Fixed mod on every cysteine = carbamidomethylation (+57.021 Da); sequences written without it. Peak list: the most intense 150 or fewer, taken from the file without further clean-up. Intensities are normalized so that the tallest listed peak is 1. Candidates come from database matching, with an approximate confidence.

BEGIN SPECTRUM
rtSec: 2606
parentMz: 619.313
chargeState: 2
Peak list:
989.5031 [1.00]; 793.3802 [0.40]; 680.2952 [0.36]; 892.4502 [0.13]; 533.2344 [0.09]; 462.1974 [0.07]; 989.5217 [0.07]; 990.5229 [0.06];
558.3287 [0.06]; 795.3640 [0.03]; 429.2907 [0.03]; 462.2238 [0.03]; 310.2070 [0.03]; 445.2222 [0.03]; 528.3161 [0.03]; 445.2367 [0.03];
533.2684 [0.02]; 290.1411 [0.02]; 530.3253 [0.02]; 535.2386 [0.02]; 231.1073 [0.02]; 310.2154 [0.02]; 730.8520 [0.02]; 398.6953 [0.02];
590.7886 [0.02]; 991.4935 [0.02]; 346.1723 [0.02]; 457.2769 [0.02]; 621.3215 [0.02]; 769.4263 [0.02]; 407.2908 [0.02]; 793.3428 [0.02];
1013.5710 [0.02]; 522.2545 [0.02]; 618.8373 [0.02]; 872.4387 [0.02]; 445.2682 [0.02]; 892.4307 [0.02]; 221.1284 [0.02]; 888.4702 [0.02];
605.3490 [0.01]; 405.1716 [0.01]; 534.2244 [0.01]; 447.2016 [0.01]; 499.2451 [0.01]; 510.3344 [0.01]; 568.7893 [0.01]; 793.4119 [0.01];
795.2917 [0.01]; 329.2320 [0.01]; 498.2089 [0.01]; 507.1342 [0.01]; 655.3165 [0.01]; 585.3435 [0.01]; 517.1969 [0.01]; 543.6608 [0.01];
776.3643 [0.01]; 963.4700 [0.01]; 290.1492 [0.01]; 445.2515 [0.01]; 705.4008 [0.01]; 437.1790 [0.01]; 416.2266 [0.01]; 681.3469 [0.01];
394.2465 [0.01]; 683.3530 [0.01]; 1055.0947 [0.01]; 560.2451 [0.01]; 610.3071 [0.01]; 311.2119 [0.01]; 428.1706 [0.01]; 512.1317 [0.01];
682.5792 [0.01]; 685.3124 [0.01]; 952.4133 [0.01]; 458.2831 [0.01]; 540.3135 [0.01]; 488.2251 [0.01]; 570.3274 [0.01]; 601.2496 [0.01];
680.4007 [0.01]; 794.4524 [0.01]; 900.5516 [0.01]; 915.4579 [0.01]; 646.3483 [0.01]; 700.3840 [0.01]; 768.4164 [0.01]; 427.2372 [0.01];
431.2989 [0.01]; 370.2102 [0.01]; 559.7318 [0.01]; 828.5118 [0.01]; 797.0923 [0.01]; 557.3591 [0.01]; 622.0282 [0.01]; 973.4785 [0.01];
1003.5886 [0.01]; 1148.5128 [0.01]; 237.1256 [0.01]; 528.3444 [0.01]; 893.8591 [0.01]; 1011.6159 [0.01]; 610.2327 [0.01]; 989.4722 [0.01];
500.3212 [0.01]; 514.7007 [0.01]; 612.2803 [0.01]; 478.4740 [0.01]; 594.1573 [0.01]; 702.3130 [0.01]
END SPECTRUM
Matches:
#1 TFPVIFAGDDR (prob. 0.99)
Share of listed intensity explained: 65% | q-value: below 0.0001 | Termini: one end was not made by the enzyme | Stretches of unproven order: D10-R11
Interpreted peaks:
221.1284: a2
290.1492: y2
346.1723: b3
405.1716: y3
427.2372: b4-H2O
445.2515: b4
457.2769: FPVI internal
458.2831: FPVI internal M+1
462.1974: y4
528.3161: PVIFA internal
533.2344: y5
540.3135: b5-H2O
558.3287: b5
568.7893: y10^2+
610.3071: parent-H2O^2+
680.2952: y6
705.4008: b6
776.3643: y7-NH3
793.3802: y7
892.4502: y8
989.5031: y9

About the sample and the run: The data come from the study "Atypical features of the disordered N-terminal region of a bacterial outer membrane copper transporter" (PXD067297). Source organism: Caulobacter vibrioides NA1000. The digest was prepared with trypsin. Analysis was carried out on timsTOF Pro.